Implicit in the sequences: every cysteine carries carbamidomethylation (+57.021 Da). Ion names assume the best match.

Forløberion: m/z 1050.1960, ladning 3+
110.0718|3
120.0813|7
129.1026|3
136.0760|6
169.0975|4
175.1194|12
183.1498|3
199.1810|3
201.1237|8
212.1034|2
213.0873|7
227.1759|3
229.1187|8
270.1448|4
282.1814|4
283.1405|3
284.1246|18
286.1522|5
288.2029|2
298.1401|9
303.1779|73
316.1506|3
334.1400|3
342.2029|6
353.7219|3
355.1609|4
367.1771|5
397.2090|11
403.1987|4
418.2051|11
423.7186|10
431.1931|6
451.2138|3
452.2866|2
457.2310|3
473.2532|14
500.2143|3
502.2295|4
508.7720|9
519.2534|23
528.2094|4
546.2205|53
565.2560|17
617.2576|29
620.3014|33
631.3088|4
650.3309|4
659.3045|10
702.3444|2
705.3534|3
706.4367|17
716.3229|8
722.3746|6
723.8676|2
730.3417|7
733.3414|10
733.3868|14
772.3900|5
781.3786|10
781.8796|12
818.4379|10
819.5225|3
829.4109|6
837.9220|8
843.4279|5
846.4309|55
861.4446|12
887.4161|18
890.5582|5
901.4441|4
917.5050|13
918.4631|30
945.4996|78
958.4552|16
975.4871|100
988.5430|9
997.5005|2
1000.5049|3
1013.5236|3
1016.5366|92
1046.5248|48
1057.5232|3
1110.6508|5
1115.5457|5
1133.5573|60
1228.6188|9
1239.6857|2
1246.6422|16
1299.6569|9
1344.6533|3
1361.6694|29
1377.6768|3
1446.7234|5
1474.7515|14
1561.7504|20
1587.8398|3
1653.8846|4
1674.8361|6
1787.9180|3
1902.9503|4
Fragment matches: y9 (975.4871), b9 (1016.5366), b8 (945.4996), y2 (303.1779), y11 (1133.5573), b7 (846.4309), internal-PDAFD (546.2205), y10 (1046.5248), y5 (620.3014), y8 (918.4631), y13 (1361.6694), y4 (519.2534), b14 (1561.7504), internal-APD (284.1246), b4 (565.2560), y12 (1246.6422), y9-NH3 (958.4552), y14 (1474.7515), y6 (733.3868), b8^2 (473.2532), a8 (917.5050), b14^2 iso1 (781.8796), y1 (175.1194), y7 (861.4446), y3 (418.2051), b7^2 (423.7186), b14^2 (781.3786), internal-PDAFDI (659.3045), b6 (733.3414), a7 (818.4379), b9^2 (508.7720), b11 (1228.6188), internal-DLS-H2O (298.1401), a9 (988.5430), b12 (1299.6569), b15^2 (837.9220), b6-NH3 (716.3229), internal-DI (229.1187), internal-LS (201.1237), Imm-F (120.0813), internal-PD (213.0873), b15 (1674.8361), b7-NH3 (829.4109), Imm-Y (136.0760), internal-PDAF (431.1931), internal-DII (342.2029), b6^2 (367.1771), y7-H2O (843.4279), y2-NH3 (286.1522), b13 (1446.7234), y11-H2O (1115.5457), b12^2 (650.3309), internal-APDA (355.1609), internal-PA (169.0975), y8-NH3 (901.4441), y4-NH3 (502.2295), internal-PAI (282.1814), b17 (1902.9503), y13-NH3 (1344.6533), internal-DIID (457.2310), b16 (1787.9180), b3 (451.2138), internal-II-CO (199.1810), internal-II (227.1759), internal-DAF (334.1400), internal-NPA (283.1405), a6 (705.3534), y15 (1587.8398), internal-DLS (316.1506), internal-NP (212.1034), b13^2 (723.8676), internal-PAIVA (452.2866)
Sequence: RYMNPAIVAPDAFDIIDLSAGGQLTTDQR
Probability: 99%
Modified residues: none | Intensity explained: 87% | Cleavages seen: 24 of 28 | Source protein: Ras GTPase-activating-like protein IQGAP1 (IQGAP1, P46940) | Residues: 1194-1222 | Species: Homo sapiens | Order not shown by the fragments: R1-M3, P5-A6, P10-D11

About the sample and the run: Sample from Homo sapiens. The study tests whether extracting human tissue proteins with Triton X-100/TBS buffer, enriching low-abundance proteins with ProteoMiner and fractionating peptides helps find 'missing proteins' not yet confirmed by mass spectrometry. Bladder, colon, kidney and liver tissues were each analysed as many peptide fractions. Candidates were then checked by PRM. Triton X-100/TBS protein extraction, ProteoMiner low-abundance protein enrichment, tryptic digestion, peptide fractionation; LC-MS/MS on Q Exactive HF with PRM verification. Sample conditions: material: bladder tissue; method: LC-MS/MS, Q Exactive HF. Acquired with HCD fragmentation.